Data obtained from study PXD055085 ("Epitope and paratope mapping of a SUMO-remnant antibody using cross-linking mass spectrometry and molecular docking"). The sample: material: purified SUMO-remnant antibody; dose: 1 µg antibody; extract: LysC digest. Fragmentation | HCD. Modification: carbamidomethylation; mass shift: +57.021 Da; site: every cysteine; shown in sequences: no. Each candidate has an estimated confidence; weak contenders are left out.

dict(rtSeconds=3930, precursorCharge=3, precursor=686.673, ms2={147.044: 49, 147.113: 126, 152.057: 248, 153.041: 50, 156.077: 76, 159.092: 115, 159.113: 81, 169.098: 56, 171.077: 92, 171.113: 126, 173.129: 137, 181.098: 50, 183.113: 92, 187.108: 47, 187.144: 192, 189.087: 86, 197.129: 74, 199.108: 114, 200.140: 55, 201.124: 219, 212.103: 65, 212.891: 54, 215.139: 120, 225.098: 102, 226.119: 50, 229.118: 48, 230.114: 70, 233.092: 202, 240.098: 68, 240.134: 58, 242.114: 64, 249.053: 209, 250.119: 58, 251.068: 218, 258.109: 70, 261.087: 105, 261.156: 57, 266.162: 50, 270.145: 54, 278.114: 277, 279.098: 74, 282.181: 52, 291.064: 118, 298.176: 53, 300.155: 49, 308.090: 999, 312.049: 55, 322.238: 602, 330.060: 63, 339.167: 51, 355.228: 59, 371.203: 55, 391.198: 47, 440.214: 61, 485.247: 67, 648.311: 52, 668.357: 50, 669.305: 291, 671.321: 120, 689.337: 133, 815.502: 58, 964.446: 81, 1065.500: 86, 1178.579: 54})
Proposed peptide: YNLSSTLTLTSTQYNSHK (0.90)
Modified residues: none; Chemical formula: C89H140N24O32; Calculated mass: 2057.0065 Da; Cleavages seen: 9 of 17; Order taken from the database: Y1-N2, S4-T8, S11-Q13, S16-H17
Ion assignments: 278.114 = b2, 147.113 = y1, 261.087 = b2-NH3, 1065.500 = y9, 964.446 = y8, 485.247 = y4, 250.119 = a2, 371.203 = y3, 1178.579 = y10, 648.311 = y5, 266.162 = y2-H2O, 391.198 = b3